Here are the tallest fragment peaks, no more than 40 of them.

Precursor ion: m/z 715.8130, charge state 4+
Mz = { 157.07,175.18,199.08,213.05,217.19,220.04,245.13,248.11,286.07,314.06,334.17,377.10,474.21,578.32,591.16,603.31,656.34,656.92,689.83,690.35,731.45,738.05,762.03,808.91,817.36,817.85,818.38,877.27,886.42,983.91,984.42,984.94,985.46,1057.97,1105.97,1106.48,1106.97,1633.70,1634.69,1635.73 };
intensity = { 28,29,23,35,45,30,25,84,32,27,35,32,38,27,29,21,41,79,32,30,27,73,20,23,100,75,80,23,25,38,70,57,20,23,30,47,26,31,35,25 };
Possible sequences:
  SC(cam)ESDAPFPVHPGTPEC(cam)C(cam)TKEGLER: 0.99
Modified residues: carbamidomethylation on C2, carbamidomethylation on C17 and carbamidomethylation on C18
Chemical formula: C118H182N34O43S3
Calculated mass: 2859.2262 Da
Mass error: -1.2 ppm
Bond coverage: 12 of 24
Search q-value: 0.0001
Peak assignments:
157.07: y1-H2O
175.18: y1
220.04: a2
248.11: b2
377.10: b3
474.21: y4
591.16: y15^3
603.31: y5
656.34: y17^3
689.83: y11^2
731.45: y6
738.05: y19^3
817.36: y14^2
984.42: y17^2
1057.97: y18^2
1106.48: y19^2
1633.70: y14
1634.69: y14+i

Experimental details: The sample under study is from Mus musculus. Proteolytic enzyme: trypsin. Fragments were measured at unit resolution, so match them within 0.5 m/z.